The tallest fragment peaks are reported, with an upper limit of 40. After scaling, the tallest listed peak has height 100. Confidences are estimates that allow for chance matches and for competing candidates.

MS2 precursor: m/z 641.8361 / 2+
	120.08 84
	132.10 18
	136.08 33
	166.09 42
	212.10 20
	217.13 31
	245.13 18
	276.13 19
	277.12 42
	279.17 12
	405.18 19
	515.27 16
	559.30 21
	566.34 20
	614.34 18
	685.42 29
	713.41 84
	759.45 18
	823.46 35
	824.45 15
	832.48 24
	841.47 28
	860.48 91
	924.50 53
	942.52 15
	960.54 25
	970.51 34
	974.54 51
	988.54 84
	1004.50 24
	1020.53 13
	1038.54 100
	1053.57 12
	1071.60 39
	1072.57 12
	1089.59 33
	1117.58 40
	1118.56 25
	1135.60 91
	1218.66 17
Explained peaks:
166.09 → y(1)
924.50 → y(7)
1038.54 → y(8)
1135.60 → y(9)
245.13 → b(2)
515.27 → b(4)
614.34 → b(5)
713.41 → b(6)
860.48 → b(7)
988.54 → b(8)
1117.58 → b(9)
559.30 → b(9)²⁺
277.12 → y(2)-H2O
405.18 → y(3)-H2O
1020.53 → y(8)-H2O
1118.56 → y(9)-NH3
970.51 → b(8)-H2O
217.13 → a(2)
685.42 → a(6)
832.48 → a(7)
960.54 → a(8)
1089.59 → a(9)
212.10 → internal PN
276.13 → internal FQ
566.34 → internal PNRVV
Best candidate: FPNRVVFQEF
Estimated probability: 0.99
Could also be: -
PTMs: none
Molecular formula: C62H87N15O15
Calculated monoisotopic mass: 1281.6506 Da
Precursor error: +5.5 ppm
Share of listed intensity explained: 71%
Bonds covered: 9 of 9
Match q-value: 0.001
Protein match: Myosin-9 (MYH9, P35579)
Species: Homo sapiens
Stretches of unproven order: none

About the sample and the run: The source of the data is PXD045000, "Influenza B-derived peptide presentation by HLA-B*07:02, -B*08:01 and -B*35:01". Biological source: Homo sapiens. The sample: strain: C1R.B*35:01; material: B-lymphoblastoid cells; genotype: transfected with HLA-B*35:01; treatment: uninfected; extract: HLA class I peptides immunopurified with W6/32 antibody; fraction: pool 9. No protease digestion was performed before the peptides were measured. The spectra were recorded on Q Exactive.